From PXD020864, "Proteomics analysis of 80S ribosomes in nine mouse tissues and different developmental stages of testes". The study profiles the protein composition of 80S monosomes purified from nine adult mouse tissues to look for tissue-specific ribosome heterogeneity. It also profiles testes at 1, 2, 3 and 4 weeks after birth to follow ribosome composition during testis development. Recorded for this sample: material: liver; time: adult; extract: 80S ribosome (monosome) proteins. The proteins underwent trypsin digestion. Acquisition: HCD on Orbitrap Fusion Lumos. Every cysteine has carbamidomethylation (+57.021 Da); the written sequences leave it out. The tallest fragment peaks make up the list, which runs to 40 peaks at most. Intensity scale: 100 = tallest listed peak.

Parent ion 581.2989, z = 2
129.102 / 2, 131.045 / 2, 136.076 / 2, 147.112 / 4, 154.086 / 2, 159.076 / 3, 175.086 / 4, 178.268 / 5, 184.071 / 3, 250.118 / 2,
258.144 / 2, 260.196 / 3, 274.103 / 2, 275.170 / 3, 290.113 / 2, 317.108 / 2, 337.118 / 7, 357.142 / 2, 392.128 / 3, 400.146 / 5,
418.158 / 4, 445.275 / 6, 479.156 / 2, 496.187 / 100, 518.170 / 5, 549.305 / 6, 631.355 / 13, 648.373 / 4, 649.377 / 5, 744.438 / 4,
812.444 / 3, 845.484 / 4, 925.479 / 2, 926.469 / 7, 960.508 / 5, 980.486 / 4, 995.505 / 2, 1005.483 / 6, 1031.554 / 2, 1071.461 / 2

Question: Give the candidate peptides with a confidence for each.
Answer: (+43.01)-SADTLWGIQK
Estimated confidence: 90%

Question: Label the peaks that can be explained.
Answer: 129.10 = y1-H2O | 131.05 = b1 | 147.11 = y1 | 184.07 = b2-H2O | 258.14 = y2-NH3 | 275.17 = y2 | 317.11 = b3 | 400.15 = b4-H2O | 418.16 = b4 | 445.28 = y4 | 631.36 = y5 | 744.44 = y6 | 845.48 = y7 | 960.51 = y8 | 1031.55 = y9

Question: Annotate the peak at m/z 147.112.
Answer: Ion: y1. m/z: 147.112. Corresponds to the last residue (K), charge 1+.